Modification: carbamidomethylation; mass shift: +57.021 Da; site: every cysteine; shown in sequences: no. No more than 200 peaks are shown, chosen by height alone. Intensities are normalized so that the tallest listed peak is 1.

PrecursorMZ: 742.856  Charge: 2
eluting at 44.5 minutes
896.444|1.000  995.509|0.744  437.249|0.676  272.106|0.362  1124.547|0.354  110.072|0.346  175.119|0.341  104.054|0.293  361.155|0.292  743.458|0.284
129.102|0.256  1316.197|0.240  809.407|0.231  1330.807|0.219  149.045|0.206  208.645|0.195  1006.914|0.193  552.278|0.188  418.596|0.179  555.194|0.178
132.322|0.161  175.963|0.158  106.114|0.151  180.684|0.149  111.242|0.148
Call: ASMAEVSKEDYVR
Reliability: secure
Modifications: none
Molecular formula: C62H101N17O23S
Explained intensity: 59%
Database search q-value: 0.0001
Observed mass: 1483.697 Da
Order taken from the database: A1-A4, K8-E9, Y11-V12
Labelled peaks:
ion	m/z
immonium M	104.054
y1	175.119
b3-H2O	272.106
b4	361.155
y3	437.249
y4	552.278
y6	809.407
y7	896.444
y8	995.509
y9	1124.547

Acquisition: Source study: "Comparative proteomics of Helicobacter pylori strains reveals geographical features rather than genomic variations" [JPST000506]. Sample conditions: organism: Helicobacter pylori. Digest: trypsin.